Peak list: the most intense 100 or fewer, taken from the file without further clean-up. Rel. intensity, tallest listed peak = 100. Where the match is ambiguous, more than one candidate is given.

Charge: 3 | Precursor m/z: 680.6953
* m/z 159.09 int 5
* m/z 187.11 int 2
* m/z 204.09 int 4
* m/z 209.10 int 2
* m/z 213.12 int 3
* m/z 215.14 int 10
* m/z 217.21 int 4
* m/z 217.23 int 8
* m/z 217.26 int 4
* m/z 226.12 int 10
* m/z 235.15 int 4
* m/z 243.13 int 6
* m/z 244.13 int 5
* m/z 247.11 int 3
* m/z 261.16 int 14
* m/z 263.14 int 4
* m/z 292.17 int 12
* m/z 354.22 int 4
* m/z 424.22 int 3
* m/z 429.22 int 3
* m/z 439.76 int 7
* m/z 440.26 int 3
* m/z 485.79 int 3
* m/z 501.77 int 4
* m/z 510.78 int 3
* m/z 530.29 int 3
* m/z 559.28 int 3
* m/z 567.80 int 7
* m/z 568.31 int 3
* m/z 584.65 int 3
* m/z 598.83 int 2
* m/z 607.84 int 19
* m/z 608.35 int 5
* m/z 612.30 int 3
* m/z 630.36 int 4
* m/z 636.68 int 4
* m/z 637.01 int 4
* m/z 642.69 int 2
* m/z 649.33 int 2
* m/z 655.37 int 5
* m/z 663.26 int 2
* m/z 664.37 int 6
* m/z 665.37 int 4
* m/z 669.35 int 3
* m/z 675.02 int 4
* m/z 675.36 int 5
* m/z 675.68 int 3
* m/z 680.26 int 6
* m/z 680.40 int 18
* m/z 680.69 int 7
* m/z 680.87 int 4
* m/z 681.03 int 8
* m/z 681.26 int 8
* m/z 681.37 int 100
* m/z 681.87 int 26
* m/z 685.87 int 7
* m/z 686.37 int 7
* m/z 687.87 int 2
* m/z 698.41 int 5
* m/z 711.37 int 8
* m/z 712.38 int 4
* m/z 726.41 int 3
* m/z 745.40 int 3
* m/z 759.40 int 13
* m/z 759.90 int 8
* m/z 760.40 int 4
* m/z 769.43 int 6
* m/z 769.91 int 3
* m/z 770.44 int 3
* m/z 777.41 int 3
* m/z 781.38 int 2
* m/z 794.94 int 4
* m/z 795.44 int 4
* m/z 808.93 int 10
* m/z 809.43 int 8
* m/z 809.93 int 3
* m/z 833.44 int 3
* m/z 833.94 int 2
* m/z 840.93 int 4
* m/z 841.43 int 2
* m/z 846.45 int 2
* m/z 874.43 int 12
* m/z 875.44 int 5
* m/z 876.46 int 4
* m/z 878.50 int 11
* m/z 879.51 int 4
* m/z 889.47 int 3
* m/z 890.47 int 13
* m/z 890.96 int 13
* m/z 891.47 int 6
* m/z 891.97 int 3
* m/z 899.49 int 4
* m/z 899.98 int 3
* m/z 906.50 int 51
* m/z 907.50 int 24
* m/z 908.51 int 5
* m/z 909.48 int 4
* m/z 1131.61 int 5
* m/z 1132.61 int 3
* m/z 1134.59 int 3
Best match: LEWIRAHPQKEEVYKN [0.99]
Modified residues: none
Molecular formula: C93H142N26O26
Theoretical neutral mass: 2039.0589 Da
Matched intensity: 49%
Bonds covered: 10 of 15
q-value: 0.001
Taxon: Hermetia illucens
Order not fixed by the main ion series: L1-E2, I4-R5, P8-Q9, K15-N16
Marked peaks:
- imm W, 159.09
- int. AH, 209.10
- a2, 215.14
- int. PQ, 226.12
- int. VY-28, 235.15
- b2, 243.13
- y2-17, 244.13
- y2, 261.16
- int. VY, 263.14
- int. YK, 292.17
- int. PQK, 354.22
- y3, 424.22
- b3, 429.22
- y9-17^2, 559.28
- y9^2, 567.80
- int. PQKEE, 612.30
- b10^2, 630.36
- p-17^3, 675.02
- p-17^3 13C, 675.36
- b11-18^2, 685.87
- b11-17^2, 686.37
- b5, 698.41
- int. PQKEEV, 711.37
- int. PQKEEV 13C, 712.38
- b12^2, 759.40
- b12^2 13C, 759.90
- b12^2 13C2, 760.40
- b6, 769.43
- b6 13C, 770.44
- y6, 781.38
- b13^2, 808.93
- b13^2 13C, 809.43
- b13^2 13C2, 809.93
- a7, 878.50
- a7 13C, 879.51
- b7-17, 889.47
- b14^2, 890.47
- b14^2 13C, 890.96
- b14^2 13C2, 891.47
- b14^2 13C3, 891.97
- y14^2, 899.49
- y14^2 13C, 899.98
- b7, 906.50
- b7 13C, 907.50
- y7, 909.48
- b9, 1131.61
- b9 13C, 1132.61
- y9, 1134.59

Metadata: Derived from Hermetia illucens. The sample: material: whole larvae; time: fifth-instar larvae, 24 h after challenge; treatment: untreated control; extract: 8 M urea lysate, ultrafiltration filtrate (peptides). Protease digestion: not performed. Spectra from Q Exactive HF-X, fragmentation method HCD.